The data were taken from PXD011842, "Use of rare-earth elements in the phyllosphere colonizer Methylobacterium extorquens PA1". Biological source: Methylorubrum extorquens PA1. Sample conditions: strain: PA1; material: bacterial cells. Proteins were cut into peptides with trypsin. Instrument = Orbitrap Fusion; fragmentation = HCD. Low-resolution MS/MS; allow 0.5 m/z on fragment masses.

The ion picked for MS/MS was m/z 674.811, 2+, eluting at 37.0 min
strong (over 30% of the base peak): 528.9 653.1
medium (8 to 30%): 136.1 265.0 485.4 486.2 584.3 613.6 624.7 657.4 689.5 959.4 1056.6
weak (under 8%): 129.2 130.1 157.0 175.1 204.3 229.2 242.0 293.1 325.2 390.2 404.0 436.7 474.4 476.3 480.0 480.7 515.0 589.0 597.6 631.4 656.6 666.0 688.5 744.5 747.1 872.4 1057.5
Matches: {"YEPSGAMHGLMR": "almost certain, 99%"}
Modified residues: none
Calculated monoisotopic mass: 1347.6064 Da
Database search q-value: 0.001
Source protein: Threonine--tRNA ligase (thrS, A0A2N9AS65)
Location: 369-380
Protein's organism: Methylorubrum extorquens
Stretches of unproven order: Y1-E2, G5-A6, M7-H8, G9-M11
Identified fragments:
y10++ 528.9
a2 265.0
y10 1056.6
y9 959.4
y11-H2O++ 584.3
b2 293.1
y6 744.5
y10 M+1 1057.5
y4 476.3
y8 872.4
y8++ 436.7
y1-H2O 157.0
b3 390.2
y1 175.1